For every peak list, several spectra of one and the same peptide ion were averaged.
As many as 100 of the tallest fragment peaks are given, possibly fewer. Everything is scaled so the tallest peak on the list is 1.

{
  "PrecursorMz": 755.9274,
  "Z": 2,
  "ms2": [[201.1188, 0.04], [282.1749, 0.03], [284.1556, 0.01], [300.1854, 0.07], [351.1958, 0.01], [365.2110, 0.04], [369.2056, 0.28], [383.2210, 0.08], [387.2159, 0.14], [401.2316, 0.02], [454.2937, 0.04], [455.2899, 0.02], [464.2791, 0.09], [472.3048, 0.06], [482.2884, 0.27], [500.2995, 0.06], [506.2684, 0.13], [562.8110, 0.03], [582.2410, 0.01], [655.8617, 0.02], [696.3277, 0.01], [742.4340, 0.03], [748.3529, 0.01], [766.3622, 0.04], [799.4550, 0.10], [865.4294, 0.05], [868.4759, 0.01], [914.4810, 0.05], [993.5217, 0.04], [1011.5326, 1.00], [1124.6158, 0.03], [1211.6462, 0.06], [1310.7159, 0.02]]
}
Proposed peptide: TVVSIPN[+0.9840]GPSQLAVK
Conf.: 0.99
Next best: -
Modified residues: deamidation on N7 | Chemical formula: C67H115N17O22 | Monoisotopic mass: 1509.8403 Da | Intensity explained: 85% | Cleavages seen: 7 of 14 | Order taken from the database: T1-V2, P9-K15
Fragment annotation: y7 at 742.4340, y8 at 799.4550, y9 at 914.4810, y10 at 1011.5326, y10(2+) at 506.2684, y11 at 1124.6158, y11(2+) at 562.8110, y12 at 1211.6462, y13 at 1310.7159, y13(2+) at 655.8617, b2 at 201.1188, b3 at 300.1854, b4 at 387.2159, b5 at 500.2995, y10-H2O at 993.5217, b3-H2O at 282.1749, b4-H2O at 369.2056, b5-H2O at 482.2884, a5 at 472.3048, PN[+0.9840]GPSQ internal at 582.2410

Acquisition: The sample under study is from Zea mays. Method used for fragmentation: CID.